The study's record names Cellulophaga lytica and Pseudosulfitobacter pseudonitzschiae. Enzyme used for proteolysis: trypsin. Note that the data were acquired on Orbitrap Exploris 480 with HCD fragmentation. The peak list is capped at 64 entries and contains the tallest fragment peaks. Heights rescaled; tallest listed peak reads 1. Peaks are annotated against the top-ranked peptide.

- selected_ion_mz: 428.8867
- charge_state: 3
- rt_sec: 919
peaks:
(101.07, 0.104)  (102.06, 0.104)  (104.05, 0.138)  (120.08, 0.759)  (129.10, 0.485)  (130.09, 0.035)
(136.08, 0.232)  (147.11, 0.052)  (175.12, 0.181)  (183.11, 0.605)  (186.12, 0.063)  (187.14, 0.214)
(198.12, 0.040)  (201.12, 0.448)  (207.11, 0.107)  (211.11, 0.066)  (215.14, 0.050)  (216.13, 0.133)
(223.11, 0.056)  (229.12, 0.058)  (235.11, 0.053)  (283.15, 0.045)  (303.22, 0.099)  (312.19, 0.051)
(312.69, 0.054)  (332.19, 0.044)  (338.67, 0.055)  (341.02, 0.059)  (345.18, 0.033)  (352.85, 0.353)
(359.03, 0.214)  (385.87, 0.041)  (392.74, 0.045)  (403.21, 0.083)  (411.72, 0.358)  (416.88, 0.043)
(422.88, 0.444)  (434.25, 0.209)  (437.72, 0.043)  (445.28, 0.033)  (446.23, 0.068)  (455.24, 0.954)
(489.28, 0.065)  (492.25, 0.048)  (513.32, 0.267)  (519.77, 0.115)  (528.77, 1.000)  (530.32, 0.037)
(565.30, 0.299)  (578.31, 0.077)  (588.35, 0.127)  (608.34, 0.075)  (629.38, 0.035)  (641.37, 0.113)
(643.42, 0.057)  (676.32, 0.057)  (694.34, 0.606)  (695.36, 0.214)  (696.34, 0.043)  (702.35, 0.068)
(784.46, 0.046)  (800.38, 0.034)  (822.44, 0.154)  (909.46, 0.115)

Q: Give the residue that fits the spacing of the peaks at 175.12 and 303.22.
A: Delta = 128.10; match: lysine (K) (residue mass 128.09).

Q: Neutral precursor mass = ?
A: Computed: 1283.638 Da. Method: (m/z − 1.00728) × 3.

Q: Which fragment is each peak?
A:
- 175.12: y(1) +R
- 303.22: y(2) +K
- 434.25: y(3) +M
- 565.30: y(4) +M
- 283.15: y(4)(2+)
- 694.34: y(5) +E
- 822.44: y(6) +K
- 411.72: y(6)(2+)
- 909.46: y(7) +S
- 455.24: y(7)(2+)
- 528.77: y(8)(2+) +F
- 352.85: y(8)(3+)
- 578.31: y(9)(2+) +V
- 385.87: y(9)(3+)
- 229.12: b(2) +EV
- 676.32: y(5)-18
- 338.67: y(5)-18(2+)
- 403.21: y(6)-17(2+)
- 446.23: y(7)-18(2+)
- 519.77: y(8)-18(2+)
- 211.11: b(2)-18
- 702.35: b(6)-18
- 102.06: a(1)
- 201.12: a(2)
- 422.88: prec-18(3+)
- 198.12: int(SK-18)
- 207.11: int(FS-28)
- 216.13: int(SK)
- 235.11: int(FS)
- 492.25: int(FSKE)
- 104.05: immonium M
- 120.08: immonium F

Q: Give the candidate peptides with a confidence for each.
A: EVFSKEMMKR, 0.99